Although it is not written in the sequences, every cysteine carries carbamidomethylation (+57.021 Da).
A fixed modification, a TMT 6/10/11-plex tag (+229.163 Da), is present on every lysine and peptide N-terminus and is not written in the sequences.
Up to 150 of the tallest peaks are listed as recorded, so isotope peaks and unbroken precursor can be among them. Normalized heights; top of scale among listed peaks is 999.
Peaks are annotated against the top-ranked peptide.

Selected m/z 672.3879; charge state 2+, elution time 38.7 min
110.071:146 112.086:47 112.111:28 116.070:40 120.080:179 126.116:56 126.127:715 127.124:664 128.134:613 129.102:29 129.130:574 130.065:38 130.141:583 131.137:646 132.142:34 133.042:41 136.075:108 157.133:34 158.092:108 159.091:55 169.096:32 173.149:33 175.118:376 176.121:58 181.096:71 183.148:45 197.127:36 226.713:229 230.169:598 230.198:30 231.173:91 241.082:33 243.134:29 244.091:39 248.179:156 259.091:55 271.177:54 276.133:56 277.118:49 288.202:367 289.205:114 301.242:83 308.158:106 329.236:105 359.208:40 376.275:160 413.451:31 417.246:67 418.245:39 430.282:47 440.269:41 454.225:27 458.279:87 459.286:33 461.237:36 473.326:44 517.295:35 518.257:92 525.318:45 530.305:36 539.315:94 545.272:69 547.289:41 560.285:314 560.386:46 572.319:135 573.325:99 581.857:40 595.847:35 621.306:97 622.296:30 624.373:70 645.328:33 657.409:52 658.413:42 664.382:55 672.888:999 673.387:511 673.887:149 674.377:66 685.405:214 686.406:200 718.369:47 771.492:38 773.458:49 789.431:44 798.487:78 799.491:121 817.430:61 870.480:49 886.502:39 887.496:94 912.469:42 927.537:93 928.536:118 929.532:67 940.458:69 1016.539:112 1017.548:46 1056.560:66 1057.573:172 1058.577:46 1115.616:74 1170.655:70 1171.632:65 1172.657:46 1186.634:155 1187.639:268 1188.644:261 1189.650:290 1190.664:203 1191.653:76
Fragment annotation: 112.086 Imm-R-NH3, 126.116 reporter ion, 126.127 reporter ion, 127.124 reporter ion, 128.134 reporter ion, 129.130 reporter ion, 130.141 reporter ion, 131.137 reporter ion, 132.142 reporter ion 13C, 158.092 y1-NH3, 175.118 y1, 176.121 y1 13C, 230.169 cleaved tag, 231.173 cleaved tag 13C, 271.177 y2-NH3, 288.202 y2, 289.205 y2 13C, 301.242 a1, 329.236 b1, 417.246 y3, 418.245 y3 13C, 430.282 a2, 440.269 b2-H2O, 458.279 b2, 459.286 b2 13C, 572.319 b3, 573.325 b3 13C, 657.409 a4, 658.413 a4 13C, 685.405 b4, 798.487 b5, 886.502 y7, 927.537 b6, 1056.560 b7
Top hit: VENLLEELR (confidence 0.99)
Chemical formula: C56[13C]4H103N14[15N]O19 | Calculated monoisotopic mass: 1342.7659 Da | Share of listed intensity explained: 47% | Cleavages seen: 8 of 8 | Measured neutral mass: 1342.761 Da | Order not fixed by the main ion series: none

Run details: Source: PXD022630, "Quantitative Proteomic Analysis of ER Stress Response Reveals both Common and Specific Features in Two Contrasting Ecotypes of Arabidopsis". Sample source (organism): Arabidopsis thaliana. Protease: trypsin. Fragmentation was carried out by HCD, with Q Exactive as the instrument.